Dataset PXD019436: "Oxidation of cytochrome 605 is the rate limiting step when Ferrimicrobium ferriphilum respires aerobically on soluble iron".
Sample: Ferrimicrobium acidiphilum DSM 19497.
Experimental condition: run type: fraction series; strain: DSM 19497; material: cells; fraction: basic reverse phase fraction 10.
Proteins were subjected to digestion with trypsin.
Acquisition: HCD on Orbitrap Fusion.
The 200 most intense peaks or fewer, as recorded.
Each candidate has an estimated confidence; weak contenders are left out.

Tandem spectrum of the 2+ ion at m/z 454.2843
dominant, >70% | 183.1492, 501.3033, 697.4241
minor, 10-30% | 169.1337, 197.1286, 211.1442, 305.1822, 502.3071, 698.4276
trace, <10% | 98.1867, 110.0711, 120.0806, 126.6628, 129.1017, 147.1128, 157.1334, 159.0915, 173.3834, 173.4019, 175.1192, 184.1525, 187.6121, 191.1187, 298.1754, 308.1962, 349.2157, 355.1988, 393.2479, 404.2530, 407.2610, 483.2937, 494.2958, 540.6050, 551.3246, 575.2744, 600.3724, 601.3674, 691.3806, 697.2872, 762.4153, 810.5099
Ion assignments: y1 = 147.1128, y3 = 305.1822, y4 = 404.2530, y5 = 501.3033, y6 = 600.3724, y7 = 697.4241, y7++ = 349.2157, y8 = 810.5099, b2 = 211.1442, b3 = 308.1962, b4 = 407.2610, y1-H2O = 129.1017, y5-H2O = 483.2937, a2 = 183.1492, internal PV-CO = 169.1337, internal PV = 197.1286, internal PVT = 298.1754, internal PVTG = 355.1988, internal PVPV = 393.2479, internal PVPVT = 494.2958, a2 isotope = 184.1525, y5 isotope = 502.3071, y7 isotope = 698.4276
Proposed peptide: PLPVPVTGK
Reliability: confident
Modified residues: none; Formula: C43H74N10O11; Monoisotopic mass: 906.5539 Da; Error: +0.2 ppm; Share of listed intensity explained: 88%; Species: Ferrimicrobium acidiphilum; Measured neutral mass: 906.554 Da; Termini: one end was not made by the enzyme